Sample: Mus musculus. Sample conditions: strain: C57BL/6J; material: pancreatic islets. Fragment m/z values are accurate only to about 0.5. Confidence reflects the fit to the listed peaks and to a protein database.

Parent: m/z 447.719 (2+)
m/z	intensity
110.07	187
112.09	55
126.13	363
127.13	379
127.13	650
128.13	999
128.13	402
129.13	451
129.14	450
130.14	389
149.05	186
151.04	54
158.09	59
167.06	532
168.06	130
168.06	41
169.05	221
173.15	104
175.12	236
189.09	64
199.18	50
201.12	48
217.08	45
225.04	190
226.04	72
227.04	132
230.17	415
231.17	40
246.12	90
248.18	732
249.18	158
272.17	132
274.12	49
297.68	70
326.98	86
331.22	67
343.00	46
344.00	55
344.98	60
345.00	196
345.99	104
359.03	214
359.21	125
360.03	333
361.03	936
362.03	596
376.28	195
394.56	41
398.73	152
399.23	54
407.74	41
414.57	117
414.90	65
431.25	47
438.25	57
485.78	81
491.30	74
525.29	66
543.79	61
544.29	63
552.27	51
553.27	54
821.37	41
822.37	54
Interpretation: KPNRGS(ph)R
Assignment confidence: 50%
Also possible: EPGT(ph)RVR, probability 5%; another sequence or form, probability 45%
Neutral mass: 893.423 Da
Explained peaks, taking the likeliest candidate: y1 at 175.12 | y3 at 399.23 | b5 at 553.27 | y1-NH3 at 158.09 | a5 at 525.29 | parent-H3PO4^2 at 398.73